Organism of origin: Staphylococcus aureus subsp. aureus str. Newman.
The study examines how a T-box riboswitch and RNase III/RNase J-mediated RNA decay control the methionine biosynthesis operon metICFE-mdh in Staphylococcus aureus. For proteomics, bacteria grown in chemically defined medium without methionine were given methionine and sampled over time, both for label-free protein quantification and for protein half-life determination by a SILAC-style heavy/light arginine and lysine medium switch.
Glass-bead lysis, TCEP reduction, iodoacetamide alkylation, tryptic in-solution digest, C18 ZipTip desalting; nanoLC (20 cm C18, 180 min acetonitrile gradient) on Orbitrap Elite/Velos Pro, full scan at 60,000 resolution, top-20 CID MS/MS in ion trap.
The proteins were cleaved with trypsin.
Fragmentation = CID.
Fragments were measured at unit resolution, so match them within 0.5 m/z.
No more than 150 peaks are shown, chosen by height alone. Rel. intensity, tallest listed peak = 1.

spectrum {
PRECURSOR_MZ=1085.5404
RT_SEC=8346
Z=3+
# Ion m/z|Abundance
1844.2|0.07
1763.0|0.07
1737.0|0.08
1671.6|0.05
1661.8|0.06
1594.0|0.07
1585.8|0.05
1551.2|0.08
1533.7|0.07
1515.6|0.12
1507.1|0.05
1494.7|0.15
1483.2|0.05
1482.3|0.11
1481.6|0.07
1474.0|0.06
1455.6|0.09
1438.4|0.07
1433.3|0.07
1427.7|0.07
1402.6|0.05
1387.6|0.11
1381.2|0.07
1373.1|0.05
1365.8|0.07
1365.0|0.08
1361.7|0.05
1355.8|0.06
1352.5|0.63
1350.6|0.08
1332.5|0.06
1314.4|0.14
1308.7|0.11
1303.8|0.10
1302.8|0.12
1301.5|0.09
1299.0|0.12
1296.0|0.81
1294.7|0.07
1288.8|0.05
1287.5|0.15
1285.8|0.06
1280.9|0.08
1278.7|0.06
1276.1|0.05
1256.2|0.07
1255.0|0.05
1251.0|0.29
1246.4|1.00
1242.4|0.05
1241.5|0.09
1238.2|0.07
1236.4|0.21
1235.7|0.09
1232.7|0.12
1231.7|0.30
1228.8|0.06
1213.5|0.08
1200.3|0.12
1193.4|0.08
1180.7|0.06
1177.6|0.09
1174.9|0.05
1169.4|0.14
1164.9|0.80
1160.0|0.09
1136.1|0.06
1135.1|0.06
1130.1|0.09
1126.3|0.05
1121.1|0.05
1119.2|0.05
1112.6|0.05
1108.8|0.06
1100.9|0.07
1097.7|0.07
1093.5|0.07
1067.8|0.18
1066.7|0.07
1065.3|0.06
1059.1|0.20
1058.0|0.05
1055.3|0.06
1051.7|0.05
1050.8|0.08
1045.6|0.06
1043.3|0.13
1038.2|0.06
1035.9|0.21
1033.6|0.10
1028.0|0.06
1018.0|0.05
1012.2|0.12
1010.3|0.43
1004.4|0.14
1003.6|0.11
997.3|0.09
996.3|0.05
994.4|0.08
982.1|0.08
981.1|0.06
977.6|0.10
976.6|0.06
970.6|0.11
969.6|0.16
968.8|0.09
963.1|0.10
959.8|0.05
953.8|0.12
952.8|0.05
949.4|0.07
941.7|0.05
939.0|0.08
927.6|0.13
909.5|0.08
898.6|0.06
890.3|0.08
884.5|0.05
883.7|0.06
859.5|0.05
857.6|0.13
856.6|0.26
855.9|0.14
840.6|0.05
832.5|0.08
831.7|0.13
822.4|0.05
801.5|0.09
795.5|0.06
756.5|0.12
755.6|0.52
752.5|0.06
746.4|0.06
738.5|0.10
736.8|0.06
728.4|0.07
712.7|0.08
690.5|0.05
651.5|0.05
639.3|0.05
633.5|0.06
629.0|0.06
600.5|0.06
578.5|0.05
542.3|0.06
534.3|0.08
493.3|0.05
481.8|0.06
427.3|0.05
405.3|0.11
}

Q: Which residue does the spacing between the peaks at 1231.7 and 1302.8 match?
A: Measured gap 71.1 versus residue mass 71.0: a match to alanine (A).

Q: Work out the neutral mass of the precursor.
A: Taking the proton mass 1.00728 off the m/z and then multiplying by 3 gives 3253.599 Da.

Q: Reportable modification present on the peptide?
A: Yes. Reportable: a heavy SILAC label on R11 and a heavy SILAC label on K27.

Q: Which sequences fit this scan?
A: EYSTAIVYPDR[Label:13C(6)15N(4)]ENIYQAFDLTPFENIK[Label:13C(6)15N(2)], probability 0.99

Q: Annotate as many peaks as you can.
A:
y6+: 755.6
y6+ 13C: 756.5
b14++: 831.7
y7+: 856.6
y7+ 13C: 857.6
b8-H2O+: 909.5
b8+: 927.6
y8+: 969.6
y8+ 13C: 970.6
b17-H2O++: 1003.6
y9-H2O+: 1066.7
y19++: 1164.9
b20++: 1200.3
y10+: 1231.7
y10+ 13C: 1232.7
y20++: 1246.4
b21++: 1251.0
y21++: 1296.0
b22++: 1299.0
y11+: 1302.8
y11+ 13C: 1303.8
y22++: 1352.5
y24++: 1438.4
b25++: 1494.7
b26++: 1551.2
y13+: 1594.0
b14+: 1661.8

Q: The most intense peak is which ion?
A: The annotation at m/z 1246.4 is y20++, which stands for the last 20 residues (YPDRENIYQAFDLTPFENIK), charge 2+.